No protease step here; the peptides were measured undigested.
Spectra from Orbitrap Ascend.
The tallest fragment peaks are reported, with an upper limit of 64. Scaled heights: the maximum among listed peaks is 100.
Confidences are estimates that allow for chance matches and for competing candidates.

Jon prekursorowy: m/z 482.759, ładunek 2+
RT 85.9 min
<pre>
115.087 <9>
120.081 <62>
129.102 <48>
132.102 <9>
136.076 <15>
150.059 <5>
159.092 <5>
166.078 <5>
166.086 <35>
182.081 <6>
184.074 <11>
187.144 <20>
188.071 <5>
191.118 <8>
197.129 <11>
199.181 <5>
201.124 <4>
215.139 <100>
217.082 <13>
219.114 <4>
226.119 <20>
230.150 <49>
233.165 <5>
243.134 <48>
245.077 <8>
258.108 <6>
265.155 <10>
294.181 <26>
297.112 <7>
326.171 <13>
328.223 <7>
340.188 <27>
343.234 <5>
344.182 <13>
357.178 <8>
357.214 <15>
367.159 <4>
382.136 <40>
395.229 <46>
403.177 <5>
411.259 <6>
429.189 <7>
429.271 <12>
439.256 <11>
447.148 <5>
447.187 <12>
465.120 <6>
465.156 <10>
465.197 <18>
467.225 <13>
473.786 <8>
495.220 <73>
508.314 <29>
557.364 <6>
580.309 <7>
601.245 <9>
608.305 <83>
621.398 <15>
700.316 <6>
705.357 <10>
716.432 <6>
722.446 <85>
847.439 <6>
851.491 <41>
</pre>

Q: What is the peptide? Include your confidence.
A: DEHLIPQL (99%)

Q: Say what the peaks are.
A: y1 = 132.102, a2 = 217.082, y2-NH3 = 243.134, b2 = 245.077, y3-NH3 = 340.188, y3 = 357.214, b3 = 382.136, a4 = 467.225, b4 = 495.220, a5 = 580.309, b5 = 608.305, b6 = 705.357
Probable second peptide in the scan: LETLITKF [z=2] - y1 = 166.086, y2 = 294.181, b3 = 344.182, y3 = 395.229, y4 = 508.314, y5 = 621.398, y6 = 722.446, y7 = 851.491